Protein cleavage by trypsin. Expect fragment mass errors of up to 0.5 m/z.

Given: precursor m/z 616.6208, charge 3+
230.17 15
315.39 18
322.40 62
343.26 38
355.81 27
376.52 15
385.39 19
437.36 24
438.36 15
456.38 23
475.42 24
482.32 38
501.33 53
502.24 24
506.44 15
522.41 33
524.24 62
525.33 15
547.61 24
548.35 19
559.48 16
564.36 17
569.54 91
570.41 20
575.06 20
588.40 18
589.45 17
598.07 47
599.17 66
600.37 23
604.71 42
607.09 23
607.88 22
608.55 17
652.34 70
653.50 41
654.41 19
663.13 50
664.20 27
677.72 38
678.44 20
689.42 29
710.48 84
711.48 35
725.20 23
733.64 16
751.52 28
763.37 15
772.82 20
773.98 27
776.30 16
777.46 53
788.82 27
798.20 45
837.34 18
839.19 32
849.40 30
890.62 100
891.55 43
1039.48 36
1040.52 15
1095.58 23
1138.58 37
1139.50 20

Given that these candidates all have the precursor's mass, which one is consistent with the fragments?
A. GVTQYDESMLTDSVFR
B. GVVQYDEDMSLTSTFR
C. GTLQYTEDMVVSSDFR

Answer: C, GTLQYTEDMVVSSDFR. Matching b and y ions: 3 for A, 2 for B and 10 for C.

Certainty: 99%
Interpreted peaks:
322.40  y2
355.81  y6^2+
437.36  y3
524.24  y4
525.33  y4 M+1
663.13  b12^2+
710.48  y6
711.48  y6 M+1
725.20  y12^2+
788.82  y13^2+
837.34  b15^2+
1039.48  b9
1040.52  b9 M+1
1138.58  b10
1139.50  b10 M+1